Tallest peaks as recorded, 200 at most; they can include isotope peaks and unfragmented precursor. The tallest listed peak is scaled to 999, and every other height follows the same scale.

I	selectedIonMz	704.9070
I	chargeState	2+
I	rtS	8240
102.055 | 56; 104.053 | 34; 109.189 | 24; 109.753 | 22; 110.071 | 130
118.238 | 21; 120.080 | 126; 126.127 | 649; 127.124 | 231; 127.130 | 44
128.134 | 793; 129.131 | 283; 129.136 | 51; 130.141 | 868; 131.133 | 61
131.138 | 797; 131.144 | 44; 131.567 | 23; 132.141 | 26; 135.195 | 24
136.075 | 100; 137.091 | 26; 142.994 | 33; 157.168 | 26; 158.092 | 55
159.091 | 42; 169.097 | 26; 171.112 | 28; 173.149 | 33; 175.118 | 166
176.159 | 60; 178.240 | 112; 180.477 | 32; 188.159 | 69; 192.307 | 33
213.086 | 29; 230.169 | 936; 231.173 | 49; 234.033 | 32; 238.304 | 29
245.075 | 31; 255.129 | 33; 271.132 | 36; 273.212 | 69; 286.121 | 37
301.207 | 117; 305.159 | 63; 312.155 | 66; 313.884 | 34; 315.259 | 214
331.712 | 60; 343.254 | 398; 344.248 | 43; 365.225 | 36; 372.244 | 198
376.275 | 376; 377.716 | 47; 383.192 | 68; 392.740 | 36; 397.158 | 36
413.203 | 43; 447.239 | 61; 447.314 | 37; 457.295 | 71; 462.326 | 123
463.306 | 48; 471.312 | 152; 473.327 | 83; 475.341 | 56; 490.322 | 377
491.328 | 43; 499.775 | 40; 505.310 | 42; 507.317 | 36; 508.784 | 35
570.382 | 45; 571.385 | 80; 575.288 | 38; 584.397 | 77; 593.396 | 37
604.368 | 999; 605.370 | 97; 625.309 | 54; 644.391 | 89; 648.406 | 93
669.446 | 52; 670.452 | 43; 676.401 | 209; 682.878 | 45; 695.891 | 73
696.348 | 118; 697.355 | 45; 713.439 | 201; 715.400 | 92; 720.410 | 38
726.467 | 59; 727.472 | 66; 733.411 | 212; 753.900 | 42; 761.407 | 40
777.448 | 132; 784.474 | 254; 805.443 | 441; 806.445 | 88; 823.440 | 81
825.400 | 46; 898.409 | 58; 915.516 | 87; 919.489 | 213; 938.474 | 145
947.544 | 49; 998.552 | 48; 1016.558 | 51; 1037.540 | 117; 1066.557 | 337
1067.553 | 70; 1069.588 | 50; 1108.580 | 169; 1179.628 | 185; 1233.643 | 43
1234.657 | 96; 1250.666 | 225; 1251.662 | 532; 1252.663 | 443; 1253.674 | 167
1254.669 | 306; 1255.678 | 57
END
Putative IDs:
  (+229.16)-LFWEPMK(+229.16) - near certain, 99%
Elemental formula: C63[13C]8H107N11[15N]2O14S; Calculated mass: 1407.7990 Da; Precursor mass error: +0.3 ppm; Intensity explained: 57%; Cleavages seen: 6 of 6; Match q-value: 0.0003; Observed mass: 1407.799 Da; Residues whose order the peaks leave open: none
Peak assignments:
  102.055 immonium E
  104.053 immonium M
  120.080 immonium F
  126.127 reporter
  127.124 reporter
  127.130 reporter
  128.134 reporter
  129.131 reporter
  129.136 reporter
  130.141 reporter
  131.133 reporter
  131.138 reporter
  131.144 reporter
  132.141 reporter M+1
  159.091 immonium W
  230.169 tag ion
  231.173 tag ion M+1
  315.259 a_1
  343.254 b_1
  376.275 y_1
  462.326 a_2
  490.322 b_2
  491.328 b_2 M+1
  507.317 y_2
  604.368 y_3
  605.370 y_3 M+1
  648.406 a_3
  676.401 b_3
  715.400 y_4-H2O
  733.411 y_4
  777.448 a_4
  805.443 b_4
  806.445 b_4 M+1
  919.489 y_5
  1066.557 y_6
  1067.553 y_6 M+1

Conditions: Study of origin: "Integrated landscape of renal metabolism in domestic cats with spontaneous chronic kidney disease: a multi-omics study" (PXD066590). This sample is of Felis catus origin. Experimental condition: material: kidney cortex. Proteins were proteolysed with trypsin. Tandem mass spectra were obtained on Orbitrap Fusion Lumos.